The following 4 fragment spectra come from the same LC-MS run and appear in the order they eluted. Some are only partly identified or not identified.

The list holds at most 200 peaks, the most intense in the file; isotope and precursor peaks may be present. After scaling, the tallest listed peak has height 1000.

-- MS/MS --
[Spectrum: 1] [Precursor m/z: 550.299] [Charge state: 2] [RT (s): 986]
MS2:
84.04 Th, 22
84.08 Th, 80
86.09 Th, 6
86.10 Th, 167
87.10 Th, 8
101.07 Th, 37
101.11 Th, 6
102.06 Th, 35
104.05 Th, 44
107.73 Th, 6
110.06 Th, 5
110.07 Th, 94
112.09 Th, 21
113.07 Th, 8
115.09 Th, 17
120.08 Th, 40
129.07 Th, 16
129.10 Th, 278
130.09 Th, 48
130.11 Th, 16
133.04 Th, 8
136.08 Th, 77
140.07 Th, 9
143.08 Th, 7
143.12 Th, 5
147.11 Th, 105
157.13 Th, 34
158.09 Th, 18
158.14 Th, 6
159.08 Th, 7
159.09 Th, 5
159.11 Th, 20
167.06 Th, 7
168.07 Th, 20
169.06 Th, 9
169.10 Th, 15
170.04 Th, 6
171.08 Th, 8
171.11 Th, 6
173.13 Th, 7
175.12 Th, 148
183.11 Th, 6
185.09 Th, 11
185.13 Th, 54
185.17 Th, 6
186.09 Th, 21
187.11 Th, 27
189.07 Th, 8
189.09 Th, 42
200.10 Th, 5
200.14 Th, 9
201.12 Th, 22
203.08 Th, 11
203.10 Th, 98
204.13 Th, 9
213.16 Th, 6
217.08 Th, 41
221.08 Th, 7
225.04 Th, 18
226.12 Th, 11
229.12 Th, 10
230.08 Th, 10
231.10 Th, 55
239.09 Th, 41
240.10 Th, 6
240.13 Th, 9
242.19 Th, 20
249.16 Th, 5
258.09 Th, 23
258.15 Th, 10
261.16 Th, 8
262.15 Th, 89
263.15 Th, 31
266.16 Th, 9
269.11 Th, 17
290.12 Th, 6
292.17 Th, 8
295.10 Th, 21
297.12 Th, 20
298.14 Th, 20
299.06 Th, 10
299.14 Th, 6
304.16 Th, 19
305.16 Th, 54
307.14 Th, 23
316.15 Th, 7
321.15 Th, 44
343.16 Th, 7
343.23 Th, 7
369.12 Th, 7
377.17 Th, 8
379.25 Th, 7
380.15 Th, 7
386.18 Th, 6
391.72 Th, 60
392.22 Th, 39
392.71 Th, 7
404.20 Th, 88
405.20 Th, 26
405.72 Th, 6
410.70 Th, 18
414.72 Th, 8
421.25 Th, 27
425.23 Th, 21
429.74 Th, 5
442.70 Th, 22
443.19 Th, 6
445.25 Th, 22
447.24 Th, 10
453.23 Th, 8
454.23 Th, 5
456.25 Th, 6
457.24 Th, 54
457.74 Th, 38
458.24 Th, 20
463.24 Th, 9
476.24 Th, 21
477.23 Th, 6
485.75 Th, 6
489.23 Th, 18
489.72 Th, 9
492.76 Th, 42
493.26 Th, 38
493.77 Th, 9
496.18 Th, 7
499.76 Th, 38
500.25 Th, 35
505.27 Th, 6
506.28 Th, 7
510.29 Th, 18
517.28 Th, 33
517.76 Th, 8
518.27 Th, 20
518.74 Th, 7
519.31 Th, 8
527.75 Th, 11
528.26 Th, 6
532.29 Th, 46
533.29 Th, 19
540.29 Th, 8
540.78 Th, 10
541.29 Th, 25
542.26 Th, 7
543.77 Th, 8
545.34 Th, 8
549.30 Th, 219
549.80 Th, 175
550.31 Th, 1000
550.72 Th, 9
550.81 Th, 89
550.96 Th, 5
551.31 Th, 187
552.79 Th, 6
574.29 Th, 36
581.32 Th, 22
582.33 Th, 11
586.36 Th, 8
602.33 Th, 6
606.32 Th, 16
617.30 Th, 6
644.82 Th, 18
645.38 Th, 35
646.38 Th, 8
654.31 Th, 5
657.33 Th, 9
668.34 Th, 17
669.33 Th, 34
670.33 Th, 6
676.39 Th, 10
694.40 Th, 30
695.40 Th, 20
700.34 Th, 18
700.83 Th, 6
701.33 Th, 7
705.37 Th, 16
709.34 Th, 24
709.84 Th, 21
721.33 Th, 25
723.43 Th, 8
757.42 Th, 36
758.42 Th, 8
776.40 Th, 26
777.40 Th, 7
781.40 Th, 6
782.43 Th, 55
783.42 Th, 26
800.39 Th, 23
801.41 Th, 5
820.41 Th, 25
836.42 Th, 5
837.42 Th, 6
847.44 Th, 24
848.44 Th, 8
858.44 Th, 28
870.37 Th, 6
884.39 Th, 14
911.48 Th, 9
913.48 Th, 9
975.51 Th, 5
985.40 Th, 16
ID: LAMHKLPC[Carbamidomethyl]K as its M+2 isotope
Assignment confidence: 90%
Modified residues: carbamidomethylation on C8
Calculated monoisotopic mass: 1096.5885 Da
Share of listed intensity explained: 54%
Fragment matches: Imm-K-NH3 at 84.08; Imm-L/I at 86.10; Imm-L/I isotope at 87.10; Imm-K at 101.11; Imm-M at 104.05; Imm-H at 110.07; y1-H2O at 129.10; y1-NH3 at 130.09; y1-H2O isotope at 130.11; Imm-C(cam) at 133.04; y1 at 147.11; a2 at 157.13; a2 isotope at 158.14; b2 at 185.13; y2-NH3 at 290.12; y2 at 307.14; int. HKL at 379.25; y3-H2O at 386.18; y6 2+ at 391.72; y6 2+ isotope at 392.22; y3 at 404.20; y3 isotope at 405.20; a4 at 425.23; b4 at 453.23; y7 2+ at 457.24; y7 2+ isotope at 457.74; b8 2+ at 476.24; y8 2+ at 492.76; y8 2+ isotope at 493.26; y8 2+ 2nd isotope at 493.77; int. MHKL at 510.29; y4 at 517.28; prec-H2O 2+ at 540.29; prec-NH3 2+ at 540.78; prec-NH3 2+ isotope at 541.29; prec 2+ at 549.30; prec 2+ isotope at 549.80; prec 2+ 2nd isotope at 550.31; prec 2+ 3rd isotope at 550.81; b5 at 581.32; b5 isotope at 582.33; y5 at 645.38; b6-H2O at 676.39; b6 at 694.40; b6 isotope at 695.40; y6 at 782.43; y7 at 913.48

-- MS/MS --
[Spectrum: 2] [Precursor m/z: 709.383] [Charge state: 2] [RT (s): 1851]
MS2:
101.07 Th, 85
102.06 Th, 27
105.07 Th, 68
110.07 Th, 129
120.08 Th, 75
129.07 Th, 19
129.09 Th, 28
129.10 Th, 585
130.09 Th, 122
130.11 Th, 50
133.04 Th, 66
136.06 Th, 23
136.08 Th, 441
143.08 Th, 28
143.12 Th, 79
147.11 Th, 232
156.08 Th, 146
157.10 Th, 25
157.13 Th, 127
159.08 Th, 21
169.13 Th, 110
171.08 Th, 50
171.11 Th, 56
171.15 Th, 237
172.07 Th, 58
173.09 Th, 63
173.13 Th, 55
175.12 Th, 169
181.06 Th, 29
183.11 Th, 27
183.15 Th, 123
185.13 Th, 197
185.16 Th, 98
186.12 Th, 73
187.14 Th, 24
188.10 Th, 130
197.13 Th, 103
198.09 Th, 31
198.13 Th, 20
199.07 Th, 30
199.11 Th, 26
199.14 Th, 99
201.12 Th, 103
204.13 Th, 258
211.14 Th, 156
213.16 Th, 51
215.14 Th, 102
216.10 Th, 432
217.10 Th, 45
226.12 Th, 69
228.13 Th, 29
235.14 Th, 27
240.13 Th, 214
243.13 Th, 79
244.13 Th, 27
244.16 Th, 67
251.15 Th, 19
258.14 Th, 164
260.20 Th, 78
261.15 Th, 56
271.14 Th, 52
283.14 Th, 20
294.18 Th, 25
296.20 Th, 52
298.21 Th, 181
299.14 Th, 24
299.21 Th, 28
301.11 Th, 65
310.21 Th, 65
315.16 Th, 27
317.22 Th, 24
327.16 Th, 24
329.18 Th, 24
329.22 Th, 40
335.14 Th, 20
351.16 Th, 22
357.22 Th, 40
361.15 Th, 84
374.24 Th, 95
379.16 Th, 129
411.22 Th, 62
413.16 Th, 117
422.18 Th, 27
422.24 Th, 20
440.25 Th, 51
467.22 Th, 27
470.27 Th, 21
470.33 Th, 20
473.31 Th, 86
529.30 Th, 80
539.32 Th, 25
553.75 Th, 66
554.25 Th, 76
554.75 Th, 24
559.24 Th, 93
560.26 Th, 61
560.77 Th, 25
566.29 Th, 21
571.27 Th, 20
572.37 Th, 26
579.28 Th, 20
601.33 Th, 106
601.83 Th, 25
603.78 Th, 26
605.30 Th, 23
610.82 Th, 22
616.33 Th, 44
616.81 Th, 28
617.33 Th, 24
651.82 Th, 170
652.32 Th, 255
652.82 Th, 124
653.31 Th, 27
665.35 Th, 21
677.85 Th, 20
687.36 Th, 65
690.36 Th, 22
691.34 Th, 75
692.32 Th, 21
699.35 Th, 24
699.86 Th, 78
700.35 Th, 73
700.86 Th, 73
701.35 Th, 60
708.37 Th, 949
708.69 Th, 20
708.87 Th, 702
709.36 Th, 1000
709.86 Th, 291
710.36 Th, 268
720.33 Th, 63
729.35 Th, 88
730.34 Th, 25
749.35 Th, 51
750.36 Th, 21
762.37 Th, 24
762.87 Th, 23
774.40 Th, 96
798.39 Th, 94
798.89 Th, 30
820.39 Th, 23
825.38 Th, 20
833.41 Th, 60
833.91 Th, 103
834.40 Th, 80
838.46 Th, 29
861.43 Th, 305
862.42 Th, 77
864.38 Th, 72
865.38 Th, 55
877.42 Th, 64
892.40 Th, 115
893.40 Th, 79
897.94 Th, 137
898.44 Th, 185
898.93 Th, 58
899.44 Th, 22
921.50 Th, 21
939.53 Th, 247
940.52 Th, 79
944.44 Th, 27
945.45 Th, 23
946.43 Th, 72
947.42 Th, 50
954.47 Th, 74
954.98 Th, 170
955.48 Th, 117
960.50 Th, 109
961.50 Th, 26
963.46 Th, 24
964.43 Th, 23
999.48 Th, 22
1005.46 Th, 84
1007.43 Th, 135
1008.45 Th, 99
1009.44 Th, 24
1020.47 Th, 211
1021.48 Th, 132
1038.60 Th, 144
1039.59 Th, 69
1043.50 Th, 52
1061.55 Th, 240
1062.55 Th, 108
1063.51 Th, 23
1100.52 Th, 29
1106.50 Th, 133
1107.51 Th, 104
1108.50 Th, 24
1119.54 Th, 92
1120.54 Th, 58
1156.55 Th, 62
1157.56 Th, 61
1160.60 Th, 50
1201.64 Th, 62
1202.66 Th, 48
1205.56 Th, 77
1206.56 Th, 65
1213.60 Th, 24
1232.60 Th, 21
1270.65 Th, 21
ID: AILVGVDGSHASYK as its M+1 isotope
Assignment confidence: 55%
Fragment matches: Imm-H at 110.07; y1-H2O at 129.10; y1-NH3 at 130.09; y1-H2O isotope at 130.11; Imm-Y at 136.08; y1 at 147.11; a2 at 157.13; b2 at 185.13; b3 at 298.21; b3 isotope at 299.21; y5 at 605.30; y12 2+ at 616.81; prec-H2O 2+ at 699.86; y7 at 749.35; y8 at 864.38; y8 isotope at 865.38; y9-NH3 at 946.43; y9-NH3 isotope at 947.42; y9 at 963.46; y10 at 1020.47; y10 isotope at 1021.48; y11 at 1119.54; y11 isotope at 1120.54; b13 at 1270.65

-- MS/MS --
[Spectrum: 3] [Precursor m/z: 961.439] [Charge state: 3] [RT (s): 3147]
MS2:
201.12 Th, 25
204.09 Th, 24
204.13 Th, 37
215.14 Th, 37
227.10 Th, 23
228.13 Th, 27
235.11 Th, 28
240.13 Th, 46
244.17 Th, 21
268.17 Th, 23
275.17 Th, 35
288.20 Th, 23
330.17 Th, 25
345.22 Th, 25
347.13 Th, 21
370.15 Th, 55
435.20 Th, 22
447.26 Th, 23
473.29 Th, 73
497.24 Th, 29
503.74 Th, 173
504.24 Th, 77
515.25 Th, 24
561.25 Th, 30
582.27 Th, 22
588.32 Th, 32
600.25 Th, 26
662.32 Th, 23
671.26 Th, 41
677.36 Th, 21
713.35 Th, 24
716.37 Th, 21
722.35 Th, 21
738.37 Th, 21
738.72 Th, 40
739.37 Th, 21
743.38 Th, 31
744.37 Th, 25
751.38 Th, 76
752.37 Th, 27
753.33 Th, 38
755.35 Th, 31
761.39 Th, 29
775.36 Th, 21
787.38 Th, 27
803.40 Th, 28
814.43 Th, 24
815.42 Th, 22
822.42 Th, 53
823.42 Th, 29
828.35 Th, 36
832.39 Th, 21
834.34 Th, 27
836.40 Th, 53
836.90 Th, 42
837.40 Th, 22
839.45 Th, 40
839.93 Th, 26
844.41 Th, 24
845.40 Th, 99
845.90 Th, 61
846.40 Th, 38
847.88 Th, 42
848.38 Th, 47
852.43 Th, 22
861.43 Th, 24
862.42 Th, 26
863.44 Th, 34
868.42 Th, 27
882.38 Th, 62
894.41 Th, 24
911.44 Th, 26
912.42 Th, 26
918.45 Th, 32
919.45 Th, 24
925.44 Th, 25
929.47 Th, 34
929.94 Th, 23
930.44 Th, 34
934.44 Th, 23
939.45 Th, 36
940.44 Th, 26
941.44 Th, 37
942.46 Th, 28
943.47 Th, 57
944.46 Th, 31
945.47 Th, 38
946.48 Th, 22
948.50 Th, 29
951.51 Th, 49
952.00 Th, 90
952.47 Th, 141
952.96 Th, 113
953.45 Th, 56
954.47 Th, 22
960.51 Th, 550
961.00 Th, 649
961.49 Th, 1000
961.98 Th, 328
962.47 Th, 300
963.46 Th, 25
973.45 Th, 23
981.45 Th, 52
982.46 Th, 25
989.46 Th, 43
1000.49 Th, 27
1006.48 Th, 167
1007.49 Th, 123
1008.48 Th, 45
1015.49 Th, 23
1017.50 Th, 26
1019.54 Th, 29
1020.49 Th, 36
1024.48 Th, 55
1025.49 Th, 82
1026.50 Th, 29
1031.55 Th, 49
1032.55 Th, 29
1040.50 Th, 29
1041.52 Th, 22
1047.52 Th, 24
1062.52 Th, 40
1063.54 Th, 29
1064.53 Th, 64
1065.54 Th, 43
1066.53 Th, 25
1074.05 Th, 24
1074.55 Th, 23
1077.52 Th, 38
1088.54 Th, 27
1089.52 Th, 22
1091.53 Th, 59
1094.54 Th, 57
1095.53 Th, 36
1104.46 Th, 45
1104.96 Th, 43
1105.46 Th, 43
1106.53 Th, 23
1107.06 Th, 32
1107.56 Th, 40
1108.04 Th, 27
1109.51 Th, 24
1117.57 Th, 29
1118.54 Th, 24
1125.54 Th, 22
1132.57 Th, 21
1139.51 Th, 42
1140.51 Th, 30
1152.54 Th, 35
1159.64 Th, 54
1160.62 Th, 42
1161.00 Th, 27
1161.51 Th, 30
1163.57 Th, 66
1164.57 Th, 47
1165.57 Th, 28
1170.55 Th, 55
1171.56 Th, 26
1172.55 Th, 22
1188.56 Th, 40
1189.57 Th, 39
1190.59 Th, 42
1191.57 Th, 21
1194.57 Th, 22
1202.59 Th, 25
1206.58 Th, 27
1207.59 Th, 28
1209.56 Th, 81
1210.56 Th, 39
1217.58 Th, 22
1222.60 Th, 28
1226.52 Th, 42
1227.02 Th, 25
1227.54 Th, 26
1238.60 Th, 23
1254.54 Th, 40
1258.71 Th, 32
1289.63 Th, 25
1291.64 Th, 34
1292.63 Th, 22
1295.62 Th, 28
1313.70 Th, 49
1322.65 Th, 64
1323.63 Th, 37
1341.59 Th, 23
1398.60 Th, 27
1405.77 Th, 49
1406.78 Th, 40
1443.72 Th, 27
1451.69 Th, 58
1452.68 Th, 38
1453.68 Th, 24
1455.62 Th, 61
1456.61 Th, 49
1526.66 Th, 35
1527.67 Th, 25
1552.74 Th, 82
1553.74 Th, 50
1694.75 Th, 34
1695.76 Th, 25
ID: YTYGPGATTIYPAAGGSDDW[Oxidation]AYDQGIR
Assignment confidence: 40%
Fragment matches: int. PAA at 240.13; y2 at 288.20; y3 at 345.22; y4 at 473.29; y8-H2O 2+ at 503.74; y8-H2O 2+ isotope at 504.24; y9-H2O 2+ at 561.25; y5 at 588.32; y6 at 751.38; y7 at 822.42; y7 isotope at 823.42; y16 2+ at 847.88; y16 2+ isotope at 848.38; b9-H2O at 894.41; b9 at 912.42; y8-H2O at 1006.48; y8-H2O isotope at 1007.49; y8-H2O 2nd isotope at 1008.48; y8 at 1024.48; b10 at 1025.49; b10 isotope at 1026.50; y9 at 1139.51; y9 isotope at 1140.51; b11-H2O at 1170.55; b11-H2O isotope at 1171.56; b11-H2O 2nd isotope at 1172.55; b11 at 1188.56; b11 isotope at 1189.57; y10 at 1254.54; y11 at 1341.59; y12 at 1398.60; y13 at 1455.62; y14 at 1526.66; y14 isotope at 1527.67; y16 at 1694.75; y16 isotope at 1695.76

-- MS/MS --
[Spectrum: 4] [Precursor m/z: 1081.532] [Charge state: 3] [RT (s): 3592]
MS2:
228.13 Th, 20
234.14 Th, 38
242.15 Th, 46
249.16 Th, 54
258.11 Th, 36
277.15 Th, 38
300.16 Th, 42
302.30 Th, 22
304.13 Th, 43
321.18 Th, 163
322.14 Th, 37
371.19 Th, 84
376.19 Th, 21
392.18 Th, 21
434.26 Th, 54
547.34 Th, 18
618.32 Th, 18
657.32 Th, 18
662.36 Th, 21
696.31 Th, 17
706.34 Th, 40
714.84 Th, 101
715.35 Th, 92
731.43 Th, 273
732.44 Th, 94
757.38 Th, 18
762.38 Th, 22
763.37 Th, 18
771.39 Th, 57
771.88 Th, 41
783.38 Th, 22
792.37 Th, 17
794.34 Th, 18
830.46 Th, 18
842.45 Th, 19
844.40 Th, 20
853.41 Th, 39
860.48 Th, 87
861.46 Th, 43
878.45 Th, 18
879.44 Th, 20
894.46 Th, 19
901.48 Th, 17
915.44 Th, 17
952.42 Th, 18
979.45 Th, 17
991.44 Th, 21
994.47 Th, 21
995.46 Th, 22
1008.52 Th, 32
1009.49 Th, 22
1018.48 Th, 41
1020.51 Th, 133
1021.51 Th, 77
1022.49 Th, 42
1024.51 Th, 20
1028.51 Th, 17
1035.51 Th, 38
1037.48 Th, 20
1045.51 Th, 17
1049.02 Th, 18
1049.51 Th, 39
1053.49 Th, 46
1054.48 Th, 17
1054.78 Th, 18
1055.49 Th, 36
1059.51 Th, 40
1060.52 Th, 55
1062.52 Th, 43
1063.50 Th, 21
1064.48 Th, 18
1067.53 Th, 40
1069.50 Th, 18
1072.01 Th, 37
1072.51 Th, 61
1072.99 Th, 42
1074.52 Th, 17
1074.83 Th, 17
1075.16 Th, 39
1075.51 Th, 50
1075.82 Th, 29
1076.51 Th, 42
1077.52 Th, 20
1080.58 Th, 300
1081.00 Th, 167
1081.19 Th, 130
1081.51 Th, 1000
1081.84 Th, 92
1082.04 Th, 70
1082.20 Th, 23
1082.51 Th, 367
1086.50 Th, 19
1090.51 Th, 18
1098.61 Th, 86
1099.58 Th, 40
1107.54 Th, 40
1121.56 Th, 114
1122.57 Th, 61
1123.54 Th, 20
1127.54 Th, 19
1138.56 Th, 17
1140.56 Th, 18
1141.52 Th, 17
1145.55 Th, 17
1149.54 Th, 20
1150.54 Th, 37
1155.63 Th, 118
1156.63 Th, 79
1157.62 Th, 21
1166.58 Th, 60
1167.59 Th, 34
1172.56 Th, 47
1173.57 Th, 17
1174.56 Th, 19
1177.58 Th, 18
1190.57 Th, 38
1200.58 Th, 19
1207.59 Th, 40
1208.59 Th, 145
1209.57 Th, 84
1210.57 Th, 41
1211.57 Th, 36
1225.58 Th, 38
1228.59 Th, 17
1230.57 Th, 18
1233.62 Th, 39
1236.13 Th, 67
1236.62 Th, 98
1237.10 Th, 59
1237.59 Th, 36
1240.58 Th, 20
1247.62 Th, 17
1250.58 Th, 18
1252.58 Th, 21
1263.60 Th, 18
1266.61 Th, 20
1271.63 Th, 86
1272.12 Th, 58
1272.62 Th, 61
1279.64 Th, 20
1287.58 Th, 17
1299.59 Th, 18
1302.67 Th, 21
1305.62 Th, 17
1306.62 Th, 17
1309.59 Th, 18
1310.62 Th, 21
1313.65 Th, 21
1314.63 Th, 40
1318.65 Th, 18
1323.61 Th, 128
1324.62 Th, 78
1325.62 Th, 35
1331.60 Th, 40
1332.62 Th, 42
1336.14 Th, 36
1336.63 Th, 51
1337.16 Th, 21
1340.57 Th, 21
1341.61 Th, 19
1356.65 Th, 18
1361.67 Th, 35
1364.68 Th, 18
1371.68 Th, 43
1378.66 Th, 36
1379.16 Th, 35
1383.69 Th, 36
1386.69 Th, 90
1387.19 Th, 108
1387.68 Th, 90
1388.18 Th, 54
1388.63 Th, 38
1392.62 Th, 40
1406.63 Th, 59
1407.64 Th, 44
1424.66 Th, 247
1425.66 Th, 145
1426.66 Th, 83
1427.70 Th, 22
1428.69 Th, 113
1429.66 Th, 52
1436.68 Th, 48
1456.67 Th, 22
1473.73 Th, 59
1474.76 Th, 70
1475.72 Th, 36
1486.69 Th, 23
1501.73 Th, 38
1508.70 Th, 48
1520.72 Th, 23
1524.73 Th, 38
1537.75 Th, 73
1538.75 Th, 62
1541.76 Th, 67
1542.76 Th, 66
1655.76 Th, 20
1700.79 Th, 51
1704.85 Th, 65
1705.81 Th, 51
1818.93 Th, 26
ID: GTYLDNFKNLFDLYITDSTC[Carbamidomethyl]EPSLLSSK as its M+1 isotope
Assignment confidence: 99%
Modified residues: carbamidomethylation on C20
Calculated monoisotopic mass: 3240.5537 Da
Share of listed intensity explained: 36%
Fragment matches: int. NL at 228.13; y2 at 234.14; int. YL-CO at 249.16; int. YL at 277.15; b3-H2O at 304.13; y3 at 321.18; b3 at 322.14; int. LFD at 376.19; int. YLD at 392.18; y4 at 434.26; y5 at 547.34; b11 2+ at 657.32; b12-NH3 2+ at 706.34; b12 2+ at 714.84; b12 2+ isotope at 715.35; y7 at 731.43; b13-H2O 2+ at 762.38; b13 2+ at 771.39; b13 2+ isotope at 771.88; b7-NH3 at 794.34; y8-H2O at 842.45; b14-NH3 2+ at 844.40; y8 at 860.48; y9 at 1020.51; y9 isotope at 1021.51; y26 3+ at 1028.51; b9-H2O at 1035.51; b9 at 1053.49; prec-NH3 3+ at 1075.51; prec 3+ at 1081.19; y19-NH3 2+ at 1086.50; y10 at 1121.56; y10 isotope at 1122.57; b10-NH3 at 1149.54; b10-NH3 isotope at 1150.54; b10 at 1166.58; y11-H2O at 1190.57; y21-NH3 2+ at 1207.59; y11 at 1208.59; y12-H2O at 1305.62; y12-H2O isotope at 1306.62; b11 at 1313.65; y12 at 1323.61; y12 isotope at 1324.62; y12 2nd isotope at 1325.62; y13-H2O at 1406.63; y13-H2O isotope at 1407.64; y13 at 1424.66; y13 isotope at 1425.66; y13 2nd isotope at 1426.66; b12 at 1428.69; y14-NH3 at 1520.72; b13-NH3 at 1524.73; y14 at 1537.75; y14 isotope at 1538.75; b13 at 1541.76; b13 isotope at 1542.76; y15 at 1700.79; b14 at 1704.85

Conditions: Protein cleavage by trypsin.